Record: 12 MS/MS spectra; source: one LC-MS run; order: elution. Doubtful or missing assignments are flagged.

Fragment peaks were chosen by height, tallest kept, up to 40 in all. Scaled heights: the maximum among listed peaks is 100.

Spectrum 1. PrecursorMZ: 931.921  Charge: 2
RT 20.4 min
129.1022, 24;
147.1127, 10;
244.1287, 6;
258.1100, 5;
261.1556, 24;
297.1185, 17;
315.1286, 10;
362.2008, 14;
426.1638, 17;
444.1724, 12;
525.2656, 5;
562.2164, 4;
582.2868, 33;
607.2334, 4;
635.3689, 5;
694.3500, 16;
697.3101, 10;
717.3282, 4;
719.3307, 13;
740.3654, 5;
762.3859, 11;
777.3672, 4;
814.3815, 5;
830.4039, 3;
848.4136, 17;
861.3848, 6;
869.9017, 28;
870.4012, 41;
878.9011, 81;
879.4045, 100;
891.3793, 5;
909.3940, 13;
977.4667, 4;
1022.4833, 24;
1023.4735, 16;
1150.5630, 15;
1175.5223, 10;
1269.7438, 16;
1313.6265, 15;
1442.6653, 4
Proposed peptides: no confident match
Measured neutral mass: 1861.827 Da

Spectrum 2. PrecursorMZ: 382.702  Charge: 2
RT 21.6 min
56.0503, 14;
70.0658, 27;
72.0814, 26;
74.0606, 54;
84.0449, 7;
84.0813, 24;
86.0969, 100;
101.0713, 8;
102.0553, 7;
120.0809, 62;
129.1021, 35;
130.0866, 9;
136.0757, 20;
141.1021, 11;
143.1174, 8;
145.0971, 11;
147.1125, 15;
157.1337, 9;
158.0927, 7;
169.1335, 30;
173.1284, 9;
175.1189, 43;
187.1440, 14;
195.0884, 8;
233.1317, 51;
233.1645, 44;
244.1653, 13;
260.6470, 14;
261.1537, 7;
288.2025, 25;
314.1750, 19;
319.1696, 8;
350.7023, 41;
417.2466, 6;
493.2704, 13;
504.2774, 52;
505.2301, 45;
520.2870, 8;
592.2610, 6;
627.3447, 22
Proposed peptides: unassigned
Measured neutral mass: 763.389 Da

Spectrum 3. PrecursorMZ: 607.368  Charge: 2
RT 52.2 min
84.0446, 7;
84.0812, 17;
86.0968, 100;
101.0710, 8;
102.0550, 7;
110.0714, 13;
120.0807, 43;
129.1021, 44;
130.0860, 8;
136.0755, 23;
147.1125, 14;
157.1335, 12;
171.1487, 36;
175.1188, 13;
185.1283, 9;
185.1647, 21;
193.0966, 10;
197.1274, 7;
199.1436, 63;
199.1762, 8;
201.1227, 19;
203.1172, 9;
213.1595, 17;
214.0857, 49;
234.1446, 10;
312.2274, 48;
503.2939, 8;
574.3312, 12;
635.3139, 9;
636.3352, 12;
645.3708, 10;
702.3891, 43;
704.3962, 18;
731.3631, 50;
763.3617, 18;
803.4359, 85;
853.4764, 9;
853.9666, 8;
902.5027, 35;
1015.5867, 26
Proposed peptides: no confident match
Measured neutral mass: 1212.721 Da

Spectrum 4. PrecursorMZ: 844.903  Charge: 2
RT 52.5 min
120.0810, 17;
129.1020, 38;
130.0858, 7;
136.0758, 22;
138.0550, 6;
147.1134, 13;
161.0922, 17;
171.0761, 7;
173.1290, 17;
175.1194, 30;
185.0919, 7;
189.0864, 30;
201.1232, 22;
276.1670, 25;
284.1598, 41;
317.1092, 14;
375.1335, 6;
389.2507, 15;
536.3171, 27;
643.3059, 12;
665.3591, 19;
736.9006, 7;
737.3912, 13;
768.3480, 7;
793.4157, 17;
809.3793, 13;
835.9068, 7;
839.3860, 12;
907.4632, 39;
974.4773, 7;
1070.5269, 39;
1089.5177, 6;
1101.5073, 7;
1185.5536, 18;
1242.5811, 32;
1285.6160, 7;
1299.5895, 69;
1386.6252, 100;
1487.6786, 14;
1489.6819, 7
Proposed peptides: none found
Measured neutral mass: 1687.791 Da

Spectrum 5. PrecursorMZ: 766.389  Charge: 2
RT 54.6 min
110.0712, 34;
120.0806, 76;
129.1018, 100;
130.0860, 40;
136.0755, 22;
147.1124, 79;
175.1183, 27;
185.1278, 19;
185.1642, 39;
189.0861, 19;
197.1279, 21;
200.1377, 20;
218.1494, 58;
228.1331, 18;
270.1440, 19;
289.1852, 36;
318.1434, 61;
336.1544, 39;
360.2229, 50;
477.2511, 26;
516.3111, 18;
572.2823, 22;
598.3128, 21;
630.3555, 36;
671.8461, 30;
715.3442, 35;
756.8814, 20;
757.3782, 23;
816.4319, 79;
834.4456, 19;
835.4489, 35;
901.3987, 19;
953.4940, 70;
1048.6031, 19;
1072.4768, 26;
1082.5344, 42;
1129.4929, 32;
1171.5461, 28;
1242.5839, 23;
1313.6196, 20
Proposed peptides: unassigned
Measured neutral mass: 1530.763 Da

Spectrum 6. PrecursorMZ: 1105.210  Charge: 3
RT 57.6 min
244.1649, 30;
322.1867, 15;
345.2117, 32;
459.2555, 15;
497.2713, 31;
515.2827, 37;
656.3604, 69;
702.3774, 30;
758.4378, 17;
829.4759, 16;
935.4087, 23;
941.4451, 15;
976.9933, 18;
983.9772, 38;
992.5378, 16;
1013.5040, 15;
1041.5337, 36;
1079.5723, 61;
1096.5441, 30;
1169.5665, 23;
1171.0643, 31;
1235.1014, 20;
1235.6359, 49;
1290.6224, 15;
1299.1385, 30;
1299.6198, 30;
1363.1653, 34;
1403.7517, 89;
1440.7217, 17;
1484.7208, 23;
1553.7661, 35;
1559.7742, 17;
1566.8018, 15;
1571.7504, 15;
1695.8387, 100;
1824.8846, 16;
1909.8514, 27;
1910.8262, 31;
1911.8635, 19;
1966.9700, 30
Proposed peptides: unassigned
Measured neutral mass: 3312.608 Da
A peptide near this m/z would explain some peaks: KEKEPAEELDAAEAALAAEPK [z=2] - 244.16 is y2; 515.28 is b4; 1169.57 is b10; 1695.84 is b16; 1824.88 is y18; 1966.97 is b19

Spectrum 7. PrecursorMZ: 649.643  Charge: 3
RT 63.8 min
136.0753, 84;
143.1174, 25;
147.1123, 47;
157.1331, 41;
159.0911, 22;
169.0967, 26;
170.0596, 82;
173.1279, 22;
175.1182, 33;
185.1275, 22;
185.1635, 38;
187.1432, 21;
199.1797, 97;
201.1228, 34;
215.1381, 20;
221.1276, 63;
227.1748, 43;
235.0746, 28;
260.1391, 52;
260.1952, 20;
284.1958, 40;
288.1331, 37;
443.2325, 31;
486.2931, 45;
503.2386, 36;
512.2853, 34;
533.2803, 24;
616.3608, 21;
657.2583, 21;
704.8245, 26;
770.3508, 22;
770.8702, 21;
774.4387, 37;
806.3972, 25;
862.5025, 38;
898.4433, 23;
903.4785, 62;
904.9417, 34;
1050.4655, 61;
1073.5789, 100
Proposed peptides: unknown
Measured neutral mass: 1945.907 Da

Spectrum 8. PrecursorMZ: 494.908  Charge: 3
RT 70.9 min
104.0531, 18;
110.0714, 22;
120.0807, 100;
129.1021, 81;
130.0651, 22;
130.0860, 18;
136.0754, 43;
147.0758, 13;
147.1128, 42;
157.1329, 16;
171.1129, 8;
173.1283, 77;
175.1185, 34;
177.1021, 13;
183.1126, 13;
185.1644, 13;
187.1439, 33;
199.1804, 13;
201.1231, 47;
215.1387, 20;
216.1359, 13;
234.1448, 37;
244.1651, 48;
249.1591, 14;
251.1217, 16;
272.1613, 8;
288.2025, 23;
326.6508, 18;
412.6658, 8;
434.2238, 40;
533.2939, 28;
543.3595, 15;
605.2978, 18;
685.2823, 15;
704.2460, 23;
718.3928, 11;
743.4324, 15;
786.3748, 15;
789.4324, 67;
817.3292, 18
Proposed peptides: unidentified
Measured neutral mass: 1481.702 Da

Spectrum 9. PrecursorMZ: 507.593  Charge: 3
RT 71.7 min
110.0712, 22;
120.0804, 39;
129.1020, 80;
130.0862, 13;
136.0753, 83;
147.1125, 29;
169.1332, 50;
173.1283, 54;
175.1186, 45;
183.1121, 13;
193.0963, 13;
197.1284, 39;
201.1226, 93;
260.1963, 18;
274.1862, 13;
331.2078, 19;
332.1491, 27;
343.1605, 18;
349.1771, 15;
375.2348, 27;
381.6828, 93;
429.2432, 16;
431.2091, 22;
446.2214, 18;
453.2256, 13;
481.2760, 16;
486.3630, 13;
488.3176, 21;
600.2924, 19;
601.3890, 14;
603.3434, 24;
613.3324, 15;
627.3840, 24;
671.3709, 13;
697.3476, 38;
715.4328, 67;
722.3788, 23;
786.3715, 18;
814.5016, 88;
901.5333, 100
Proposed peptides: unidentified
Measured neutral mass: 1519.757 Da

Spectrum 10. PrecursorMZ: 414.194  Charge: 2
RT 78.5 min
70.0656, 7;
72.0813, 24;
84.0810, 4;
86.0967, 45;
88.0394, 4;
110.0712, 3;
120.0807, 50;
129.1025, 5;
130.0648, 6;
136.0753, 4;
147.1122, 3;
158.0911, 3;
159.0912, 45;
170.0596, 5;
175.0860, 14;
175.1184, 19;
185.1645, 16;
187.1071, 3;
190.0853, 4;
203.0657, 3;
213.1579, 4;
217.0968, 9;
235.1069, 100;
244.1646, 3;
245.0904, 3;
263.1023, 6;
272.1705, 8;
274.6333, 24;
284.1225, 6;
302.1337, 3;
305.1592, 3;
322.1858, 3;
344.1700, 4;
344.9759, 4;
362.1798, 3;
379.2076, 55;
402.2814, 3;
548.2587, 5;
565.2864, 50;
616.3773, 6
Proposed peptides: no reliable match
Measured neutral mass: 826.373 Da

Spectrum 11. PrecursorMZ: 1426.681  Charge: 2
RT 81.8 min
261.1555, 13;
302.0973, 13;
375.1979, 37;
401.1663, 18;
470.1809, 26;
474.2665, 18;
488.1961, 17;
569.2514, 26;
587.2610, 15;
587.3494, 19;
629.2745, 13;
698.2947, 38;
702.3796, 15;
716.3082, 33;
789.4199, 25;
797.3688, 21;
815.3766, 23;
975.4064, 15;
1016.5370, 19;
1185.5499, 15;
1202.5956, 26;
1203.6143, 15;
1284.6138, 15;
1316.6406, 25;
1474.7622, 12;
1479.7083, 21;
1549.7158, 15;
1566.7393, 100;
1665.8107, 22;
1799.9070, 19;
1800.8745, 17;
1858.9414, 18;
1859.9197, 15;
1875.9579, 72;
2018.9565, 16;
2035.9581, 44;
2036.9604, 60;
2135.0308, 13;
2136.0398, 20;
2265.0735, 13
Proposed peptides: no confident match
Measured neutral mass: 2851.347 Da

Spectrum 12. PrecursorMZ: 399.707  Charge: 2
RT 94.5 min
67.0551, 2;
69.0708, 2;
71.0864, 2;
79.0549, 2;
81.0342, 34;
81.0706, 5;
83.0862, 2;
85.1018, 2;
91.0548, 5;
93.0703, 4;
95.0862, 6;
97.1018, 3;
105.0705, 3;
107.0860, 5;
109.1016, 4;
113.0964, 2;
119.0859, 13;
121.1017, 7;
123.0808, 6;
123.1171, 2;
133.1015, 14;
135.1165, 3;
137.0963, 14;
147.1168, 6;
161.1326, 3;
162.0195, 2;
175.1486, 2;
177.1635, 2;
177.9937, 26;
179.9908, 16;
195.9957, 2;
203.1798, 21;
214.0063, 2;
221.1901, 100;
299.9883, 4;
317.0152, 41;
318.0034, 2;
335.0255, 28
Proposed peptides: unassigned
Measured neutral mass: 797.399 Da

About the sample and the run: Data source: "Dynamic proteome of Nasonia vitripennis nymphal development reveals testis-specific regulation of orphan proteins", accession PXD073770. Sample source (organism): Nasonia vitripennis. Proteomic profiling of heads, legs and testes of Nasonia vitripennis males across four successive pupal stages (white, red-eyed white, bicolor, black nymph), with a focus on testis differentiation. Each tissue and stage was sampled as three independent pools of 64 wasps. Proteins were proteolysed with trypsin. The experiment used Q Exactive HF as its mass spectrometer.